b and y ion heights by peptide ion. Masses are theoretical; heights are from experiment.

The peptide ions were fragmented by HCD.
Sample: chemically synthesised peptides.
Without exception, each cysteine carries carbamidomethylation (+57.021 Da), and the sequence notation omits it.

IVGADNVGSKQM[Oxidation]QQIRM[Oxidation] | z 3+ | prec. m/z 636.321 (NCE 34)
```text
166.0532 | 10% <y1>
213.1598 | 100% <b2>
270.1812 | 39% <b3>
322.1544 | 36% <y2>
435.2384 | 25% <y3>
547.7759 | 14% <y8++>
563.2970 | 27% <y4>
591.2919 | 14% <y9++>
619.8026 | 64% <y10++>
669.3566 | 22% <b7>
691.3556 | 17% <y5>
726.3583 | 36% <y12++>
847.9011 | 92% <y15++>
897.4353 | 24% <y16++>
1094.5446 | 10% <y8>
1238.5980 | 29% <y10>
```

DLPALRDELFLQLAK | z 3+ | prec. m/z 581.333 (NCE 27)
```text
147.1128 | 2% <y1>
218.1499 | 2% <y2>
229.1183 | 10% <b2>
331.2340 | 1% <y3>
360.2262 | 1% <y6++>
459.2926 | 2% <y4>
572.3766 | 4% <y5>
673.3956 | 6% <y11++>
708.9141 | 12% <y12++>
719.4450 | 5% <y6>
757.4405 | 100% <y13++>
```

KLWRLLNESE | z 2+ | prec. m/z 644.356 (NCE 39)
```text
148.0604 | 100% <y1>
235.0925 | 73% <y2>
242.1863 | 16% <b2>
349.2290 | 4% <b5++>
405.7711 | 4% <b6++>
428.2656 | 11% <b3>
462.7925 | 11% <b7++>
478.1780 | 2% <y4>
527.3138 | 9% <b8++>
570.8298 | 2% <b9++>
584.3667 | 31% <b4>
697.4508 | 20% <b5>
810.5349 | 24% <b6>
860.4472 | 16% <y7>
924.5778 | 42% <b7>
1046.5265 | 96% <y8>
1053.6204 | 24% <b8>
1140.6523 | 4% <b9>
1159.6106 | 60% <y9>
```

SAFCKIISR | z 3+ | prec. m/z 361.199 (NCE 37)
```text
159.0764 | 20% <b2>
175.1190 | 71% <y1>
262.1510 | 38% <y2>
308.7107 | 3% <y5++>
375.2350 | 84% <y3>
388.7260 | 6% <y6++>
462.2602 | 3% <y7++>
488.3191 | 100% <y4>
616.4141 | 66% <y5>
776.4447 | 28% <y6>
```

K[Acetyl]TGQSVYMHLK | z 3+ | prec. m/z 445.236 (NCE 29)
```text
147.1128 | 7% <y1>
229.1239 | 2% <b4++>
260.1969 | 11% <y2>
264.6518 | 2% <y4++>
272.1605 | 19% <b2>
272.6399 | 3% <b5++>
322.1741 | 1% <b6++>
329.1819 | 7% <b3>
346.1834 | 13% <y5++>
395.7177 | 3% <y6++>
397.2558 | 32% <y3>
439.2336 | 5% <y7++>
457.2405 | 22% <b4>
528.2963 | 37% <y4>
531.7737 | 3% <y9++>
544.2726 | 35% <b5>
582.2975 | 3% <y10++>
643.3409 | 3% <b6>
691.3596 | 100% <y5>
790.4280 | 11% <y6>
877.4600 | 12% <y7>
```

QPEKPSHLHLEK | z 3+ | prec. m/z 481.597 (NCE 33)
```text
147.1128 | 100% <y1>
226.1186 | 5% <b2>
263.6528 | 10% <y4++>
276.1554 | 36% <y2>
320.1949 | 21% <y5++>
388.7243 | 36% <y6++>
389.2395 | 60% <y3>
432.2403 | 17% <y7++>
480.7667 | 79% <y8++>
526.2984 | 81% <y4>
544.8142 | 32% <y9++>
639.3824 | 52% <y5>
648.8384 | 36% <b11++>
657.8619 | 5% <y11++>
776.4413 | 16% <y6>
863.4734 | 19% <y7>
960.5261 | 25% <y8>
```

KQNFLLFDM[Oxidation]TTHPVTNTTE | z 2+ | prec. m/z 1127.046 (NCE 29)
```text
249.1081 | 9% <y2>
257.1608 | 18% <b2>
350.1558 | 7% <y3>
371.2037 | 16% <b3>
518.2722 | 18% <b4>
565.2464 | 11% <y5>
631.3562 | 43% <b5>
744.4403 | 43% <b6>
746.8663 | 14% <b12++>
761.3676 | 100% <y7>
795.3927 | 5% <b13++>
844.9269 | 45% <b14++>
891.5087 | 27% <b7>
895.4507 | 16% <b15++>
898.4265 | 25% <y8>
952.4722 | 20% <b16++>
999.4742 | 9% <y9>
1002.9960 | 18% <b17++>
1006.5356 | 27% <b8>
1053.5199 | 11% <b18++>
1062.9989 | 5% <y18++>
1100.5219 | 11% <y10>
1247.5573 | 14% <y11>
1355.6664 | 5% <b11>
1362.5842 | 14% <y12>
1492.7253 | 14% <b12>
1509.6526 | 11% <y13>
```

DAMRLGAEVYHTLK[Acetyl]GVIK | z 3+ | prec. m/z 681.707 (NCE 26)
```text
147.1128 | 24% <y1>
187.0713 | 2% <b2>
260.1969 | 21% <y2>
416.2867 | 10% <y4>
469.2951 | 33% <y8++>
472.2369 | 11% <b9++>
550.8268 | 20% <y9++>
553.7686 | 3% <b10++>
586.3923 | 10% <y5>
600.3610 | 19% <y10++>
622.2980 | 44% <b11++>
672.8219 | 35% <b12++>
699.4763 | 26% <y6>
715.3556 | 4% <b7>
728.9116 | 5% <y13++>
729.3639 | 11% <b13++>
785.4536 | 9% <y14++>
800.5240 | 55% <y7>
814.4167 | 32% <b14++>
842.9274 | 59% <b15++>
844.3982 | 33% <b8>
892.4616 | 100% <b16++>
937.5829 | 33% <y8>
943.4666 | 38% <b9>
949.0037 | 61% <b17++>
1100.6462 | 5% <y9>
1106.5299 | 42% <b10>
```

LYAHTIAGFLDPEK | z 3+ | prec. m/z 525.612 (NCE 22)
```text
147.1128 | 3% <y1>
277.1547 | 19% <b2>
301.1632 | 16% <y5++>
350.1949 | 25% <b6++>
373.2082 | 77% <y3>
374.6974 | 30% <y6++>
385.7134 | 28% <b7++>
403.2082 | 14% <y7++>
414.2242 | 9% <b8++>
438.7267 | 27% <y8++>
487.7584 | 17% <b9++>
488.2351 | 59% <y4>
586.2984 | 19% <b5>
601.3192 | 93% <y5>
601.8138 | 21% <b11++>
649.8406 | 92% <y12++>
650.3402 | 48% <b12++>
699.3824 | 28% <b6>
731.3723 | 100% <y13++>
748.3876 | 22% <y6>
770.4196 | 26% <b7>
805.4091 | 71% <y7>
827.4410 | 41% <b8>
876.4462 | 53% <y8>
974.5094 | 41% <b9>
```

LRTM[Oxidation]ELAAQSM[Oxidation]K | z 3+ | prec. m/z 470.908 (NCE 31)
```text
147.1128 | 25% <y1>
259.6414 | 12% <b4++>
270.1924 | 6% <b2>
294.1482 | 6% <y2>
324.1627 | 31% <b5++>
380.7047 | 12% <b6++>
381.1802 | 25% <y3>
416.2233 | 6% <b7++>
509.2388 | 19% <y4>
518.2755 | 19% <b4>
580.2759 | 44% <y5>
647.3181 | 100% <b5>
651.3130 | 56% <y6>
760.4022 | 19% <b6>
831.4393 | 12% <b7>
```